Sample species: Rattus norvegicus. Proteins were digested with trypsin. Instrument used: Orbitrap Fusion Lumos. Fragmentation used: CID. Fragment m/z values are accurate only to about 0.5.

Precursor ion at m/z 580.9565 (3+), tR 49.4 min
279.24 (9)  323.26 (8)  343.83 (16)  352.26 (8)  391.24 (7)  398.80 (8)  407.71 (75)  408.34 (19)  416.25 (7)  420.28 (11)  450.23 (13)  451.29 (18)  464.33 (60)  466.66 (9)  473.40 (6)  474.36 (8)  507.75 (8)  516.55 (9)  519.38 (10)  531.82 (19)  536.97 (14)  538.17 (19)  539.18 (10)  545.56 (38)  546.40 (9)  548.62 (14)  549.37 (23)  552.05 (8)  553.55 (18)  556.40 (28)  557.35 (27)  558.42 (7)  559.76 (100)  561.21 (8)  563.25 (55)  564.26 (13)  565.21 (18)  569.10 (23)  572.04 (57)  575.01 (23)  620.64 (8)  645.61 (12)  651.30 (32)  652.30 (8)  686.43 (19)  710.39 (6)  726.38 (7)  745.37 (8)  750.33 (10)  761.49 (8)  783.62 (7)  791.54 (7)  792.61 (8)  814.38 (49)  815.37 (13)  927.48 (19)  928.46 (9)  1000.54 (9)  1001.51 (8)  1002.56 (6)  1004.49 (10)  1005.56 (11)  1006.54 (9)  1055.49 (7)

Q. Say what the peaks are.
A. 391.24 [y(3)], 538.17 [y(4)], 651.30 [y(5)], 1055.49 [y(8)], 420.28 [b(1)], 279.24 [b(2)²⁺], 686.43 [b(3)], 343.83 [b(3)²⁺], 545.56 [b(6)²⁺], 519.38 [y(8)-H2O²⁺], 536.97 [b(6)-H2O²⁺], 710.39 [b(9)-H2O²⁺], 407.71 [y(6)²⁺ or b(4)²⁺], 464.33 [y(7)²⁺ or b(5)²⁺], 814.38 [y(6) or b(4)], 927.48 [y(7) or b(5)], 575.01 [precursor-H2O³⁺]

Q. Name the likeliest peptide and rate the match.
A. {"(tmtpro)-DHEQLYIM(ox)SER": "secure"}

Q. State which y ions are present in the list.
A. y3, y4, y5 and y8.

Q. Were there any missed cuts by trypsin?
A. No missed cleavages.

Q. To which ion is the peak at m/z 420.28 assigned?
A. m/z 420.28 is assigned as b(1), that is, the first residue (D), charge 1+.

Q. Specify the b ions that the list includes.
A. b1, b2, b3 and b6.